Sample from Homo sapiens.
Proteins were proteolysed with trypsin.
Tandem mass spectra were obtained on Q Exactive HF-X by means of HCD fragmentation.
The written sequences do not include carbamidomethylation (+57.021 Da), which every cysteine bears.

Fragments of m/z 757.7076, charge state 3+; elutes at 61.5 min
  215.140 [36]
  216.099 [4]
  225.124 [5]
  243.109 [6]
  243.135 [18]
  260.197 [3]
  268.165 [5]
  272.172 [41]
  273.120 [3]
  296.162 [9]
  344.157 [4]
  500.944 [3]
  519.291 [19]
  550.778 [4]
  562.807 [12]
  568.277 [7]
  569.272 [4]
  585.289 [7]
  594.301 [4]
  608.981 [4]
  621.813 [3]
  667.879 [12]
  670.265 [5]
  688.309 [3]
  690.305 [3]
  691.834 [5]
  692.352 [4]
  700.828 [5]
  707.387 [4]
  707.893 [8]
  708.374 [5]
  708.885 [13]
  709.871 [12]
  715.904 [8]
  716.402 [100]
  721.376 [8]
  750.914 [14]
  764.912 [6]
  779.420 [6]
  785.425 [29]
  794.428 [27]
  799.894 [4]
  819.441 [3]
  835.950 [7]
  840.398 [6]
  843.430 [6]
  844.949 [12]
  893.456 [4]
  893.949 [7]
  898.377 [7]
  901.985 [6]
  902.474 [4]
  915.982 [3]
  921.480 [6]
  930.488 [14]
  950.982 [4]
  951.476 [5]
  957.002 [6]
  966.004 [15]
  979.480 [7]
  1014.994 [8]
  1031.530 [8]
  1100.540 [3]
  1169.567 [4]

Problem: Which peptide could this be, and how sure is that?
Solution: ELAGNTSS(ph)PPLSPGR(+6)PSPMQR(+6), 0.99

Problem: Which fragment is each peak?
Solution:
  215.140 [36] [a2]
  216.099 [4] [internal NT]
  225.124 [5] [b2-H2O]
  243.109 [6] [internal AGN]
  243.135 [18] [b2]
  260.197 [3] [unknown]
  268.165 [5] [unknown]
  272.172 [41] [unknown]
  273.120 [3] [internal GNT]
  296.162 [9] [b3-H2O]
  344.157 [4] [internal AGNT]
  500.944 [3] [unknown]
  519.291 [19] [y9++]
  550.778 [4] [unknown]
  562.807 [12] [y10++]
  568.277 [7] [b6-H2O]
  569.272 [4] [unknown]
  585.289 [7] [unknown]
  594.301 [4] [unknown]
  608.981 [4] [unknown]
  621.813 [3] [unknown]
  667.879 [12] [y12++]
  670.265 [5] [unknown]
  688.309 [3] [unknown]
  690.305 [3] [unknown]
  691.834 [5] [unknown]
  692.352 [4] [unknown]
  700.828 [5] [unknown]
  707.387 [4] [y13-H2O++]
  707.893 [8] [y13-NH3++]
  708.374 [5] [unknown]
  708.885 [13] [unknown]
  709.871 [12] [unknown]
  715.904 [8] [unknown]
  716.402 [100] [y13++]
  721.376 [8] [y6]
  750.914 [14] [y14-H3PO4++]
  764.912 [6] [unknown]
  779.420 [6] [unknown]
  785.425 [29] [unknown]
  794.428 [27] [y15-H3PO4++]
  799.894 [4] [y14++]
  819.441 [3] [unknown]
  835.950 [7] [unknown]
  840.398 [6] [unknown]
  843.430 [6] [y15++]
  844.949 [12] [y16-H3PO4++]
  893.456 [4] [unknown]
  893.949 [7] [y16++]
  898.377 [7] [unknown]
  901.985 [6] [y17-H3PO4++]
  902.474 [4] [unknown]
  915.982 [3] [unknown]
  921.480 [6] [unknown]
  930.488 [14] [y18-H3PO4++]
  950.982 [4] [unknown]
  951.476 [5] [unknown]
  957.002 [6] [unknown]
  966.004 [15] [y19-H3PO4++]
  979.480 [7] [y18++]
  1014.994 [8] [y19++]
  1031.530 [8] [unknown]
  1100.540 [3] [unknown]
  1169.567 [4] [unknown]